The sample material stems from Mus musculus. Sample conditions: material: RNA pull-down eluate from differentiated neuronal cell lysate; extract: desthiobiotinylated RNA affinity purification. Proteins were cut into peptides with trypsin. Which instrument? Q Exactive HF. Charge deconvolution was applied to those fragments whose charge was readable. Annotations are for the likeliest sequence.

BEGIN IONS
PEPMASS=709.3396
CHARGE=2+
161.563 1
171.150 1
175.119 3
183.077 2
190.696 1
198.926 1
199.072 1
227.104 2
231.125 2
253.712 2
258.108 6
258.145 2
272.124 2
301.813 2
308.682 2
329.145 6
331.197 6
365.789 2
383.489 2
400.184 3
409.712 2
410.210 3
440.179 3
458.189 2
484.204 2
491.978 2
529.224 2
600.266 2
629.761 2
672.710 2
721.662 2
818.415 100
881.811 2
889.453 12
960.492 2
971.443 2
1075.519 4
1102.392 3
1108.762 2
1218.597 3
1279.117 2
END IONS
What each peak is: 175.119 (y1); 818.415 (y8); 409.712 (y8 2+); 889.453 (y9); 960.492 (y10); 1075.519 (y11); 272.124 (b3); 458.189 (b5); 529.224 (b6); 600.266 (b7); 183.077 (b2-H2O); 440.179 (b5-H2O); 258.108 (int(AAD)); 329.145 (int(AAAD))
Candidate: EAAADAAPGPSASFR 90%
PTMs: none; Chemical formula: C60H92N18O22; Calculated monoisotopic mass: 1416.6634 Da; Explained intensity: 72%; Cleavages seen: 6 of 14; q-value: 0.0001